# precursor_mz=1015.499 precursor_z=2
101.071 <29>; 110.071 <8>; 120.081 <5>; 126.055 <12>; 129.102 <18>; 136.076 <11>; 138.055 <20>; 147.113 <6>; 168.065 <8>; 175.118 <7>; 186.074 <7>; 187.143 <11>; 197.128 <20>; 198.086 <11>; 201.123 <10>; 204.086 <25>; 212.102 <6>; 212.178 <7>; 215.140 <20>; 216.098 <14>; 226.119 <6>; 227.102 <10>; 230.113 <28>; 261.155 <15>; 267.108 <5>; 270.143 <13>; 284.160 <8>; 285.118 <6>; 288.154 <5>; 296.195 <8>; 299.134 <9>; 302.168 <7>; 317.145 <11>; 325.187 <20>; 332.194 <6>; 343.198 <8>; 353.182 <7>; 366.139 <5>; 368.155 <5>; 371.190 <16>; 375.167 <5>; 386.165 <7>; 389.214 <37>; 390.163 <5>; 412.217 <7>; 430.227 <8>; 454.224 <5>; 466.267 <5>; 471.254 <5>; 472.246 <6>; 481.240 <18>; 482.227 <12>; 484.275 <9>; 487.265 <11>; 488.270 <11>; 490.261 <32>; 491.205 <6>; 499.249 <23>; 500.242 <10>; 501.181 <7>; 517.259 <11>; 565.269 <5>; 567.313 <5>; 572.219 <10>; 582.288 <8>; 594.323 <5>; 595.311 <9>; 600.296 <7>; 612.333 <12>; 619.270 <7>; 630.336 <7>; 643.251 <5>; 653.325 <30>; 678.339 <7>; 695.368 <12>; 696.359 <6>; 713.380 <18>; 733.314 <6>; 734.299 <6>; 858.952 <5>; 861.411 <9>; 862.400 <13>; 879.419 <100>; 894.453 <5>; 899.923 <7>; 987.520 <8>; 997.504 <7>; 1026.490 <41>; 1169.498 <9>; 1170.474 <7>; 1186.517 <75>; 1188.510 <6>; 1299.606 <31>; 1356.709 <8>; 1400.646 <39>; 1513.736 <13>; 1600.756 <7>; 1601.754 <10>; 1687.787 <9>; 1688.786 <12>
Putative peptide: ITQSSLTIC[Carbamidomethyl]FPEYTGANK
Confidence: very strong, 99%
Other possibilities: none
Modified residues: carbamidomethylation on C9 | Calculated mass: 2028.9826 Da | Cleavages seen: 15 of 17 | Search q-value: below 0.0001 | Species: Mus musculus | Measured neutral mass: 2028.983 Da | Stretches of unproven order: I1-T2, P11-E12
What each peak is: 879.419 y8; 1186.517 y10; 1026.490 y9; 1400.646 y12; 389.214 y4; 490.261 y5; 1299.606 y11; 653.325 y6; 101.071 Imm-Q; 230.113 internal-TQ; 499.249 b5-H2O; 325.187 b3-H2O; 197.128 b2-H2O; 215.140 b2; 129.102 y1-H2O; 713.380 b7-H2O; 261.155 y2; 216.098 internal-QS; 270.143 internal-SSL-H2O; 1513.736 y13; 862.400 y8-NH3; 612.333 b6-H2O; 1688.786 y15 isotope; 317.145 internal-TQS; 517.259 b5; 136.076 Imm-Y; 198.086 internal-QS-H2O; 187.143 a2; 201.123 internal-SL; 227.102 internal-PE; 500.242 b5-NH3; 1601.754 y14 isotope; 861.411 y8-H2O; 299.134 internal-TQS-H2O; 1687.787 y15; 1169.498 y10-NH3; 430.227 b4; 343.198 b3; 412.217 b4-H2O; 1600.756 y14; 899.923 y16-NH3++; 619.270 internal-PEYTGA; 630.336 b6; 147.113 y1; 332.194 y3; 472.246 y5-H2O; 212.102 internal-TQ-H2O; 390.163 internal-PEY; 288.154 internal-SSL; 120.081 Imm-F; 375.167 internal-TIC[Carbamidomethyl]

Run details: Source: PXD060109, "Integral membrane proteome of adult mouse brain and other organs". Sample: Mus musculus. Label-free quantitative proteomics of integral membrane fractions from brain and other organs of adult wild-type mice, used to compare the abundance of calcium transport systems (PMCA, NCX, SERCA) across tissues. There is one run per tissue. Recorded for this sample: genotype: wild type; material: forebrain; extract: integral membrane fraction (carbonate-extracted); time: adult. Protein cleavage by trypsin.